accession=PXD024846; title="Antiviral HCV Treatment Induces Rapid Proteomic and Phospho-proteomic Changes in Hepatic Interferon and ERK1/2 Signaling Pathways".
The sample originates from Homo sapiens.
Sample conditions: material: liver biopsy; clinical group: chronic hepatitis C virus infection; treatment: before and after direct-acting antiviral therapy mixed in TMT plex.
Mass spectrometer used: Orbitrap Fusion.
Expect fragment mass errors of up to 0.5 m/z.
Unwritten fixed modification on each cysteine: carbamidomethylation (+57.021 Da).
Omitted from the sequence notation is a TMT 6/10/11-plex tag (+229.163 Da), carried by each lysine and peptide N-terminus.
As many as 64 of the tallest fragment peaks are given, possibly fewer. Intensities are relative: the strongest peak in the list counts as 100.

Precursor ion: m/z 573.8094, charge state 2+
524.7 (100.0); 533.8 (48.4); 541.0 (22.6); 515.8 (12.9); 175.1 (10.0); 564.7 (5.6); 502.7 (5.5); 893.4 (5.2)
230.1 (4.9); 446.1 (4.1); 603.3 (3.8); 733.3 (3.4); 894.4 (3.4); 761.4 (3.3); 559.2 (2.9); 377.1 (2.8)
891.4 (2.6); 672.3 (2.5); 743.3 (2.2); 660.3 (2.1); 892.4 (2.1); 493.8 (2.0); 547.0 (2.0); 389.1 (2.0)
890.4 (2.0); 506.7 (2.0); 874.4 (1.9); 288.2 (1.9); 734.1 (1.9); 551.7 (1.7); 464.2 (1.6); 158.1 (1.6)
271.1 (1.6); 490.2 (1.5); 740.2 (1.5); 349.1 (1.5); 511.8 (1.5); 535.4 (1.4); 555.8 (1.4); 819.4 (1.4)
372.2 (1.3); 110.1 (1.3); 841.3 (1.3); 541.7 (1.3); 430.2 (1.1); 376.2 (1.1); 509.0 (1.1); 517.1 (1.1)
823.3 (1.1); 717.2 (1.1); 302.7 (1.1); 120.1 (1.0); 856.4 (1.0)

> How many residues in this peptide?
Its length is 7 residues.

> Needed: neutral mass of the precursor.
1145.604 Da, i.e. (m/z − 1.00728) × 2.

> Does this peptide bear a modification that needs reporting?
Yes. Reportable: phosphorylation on S2.

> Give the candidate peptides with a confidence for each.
{"FS[Phospho]LTTLR": "98%"}

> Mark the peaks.
y1+ (175.1), b1+ (377.1), b2-H3PO4+ (446.1), parent-H3PO4++ (524.7), b3-H3PO4+ (559.2), parent-H2O++ (564.7), y5+ (603.3), b4-H3PO4+ (660.3), y6-H3PO4+ (672.3), b5-H3PO4+ (761.4)

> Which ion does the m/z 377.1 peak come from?
The peak at m/z 377.1 belongs to b1+, i.e. the first residue (F), charge 1+.

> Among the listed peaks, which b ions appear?
b1.

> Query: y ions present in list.
y1 and y5.

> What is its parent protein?
Cytochrome P450 2C8 (CYP2C8, P10632), residues 126 to 132 (shared; other genes: 1).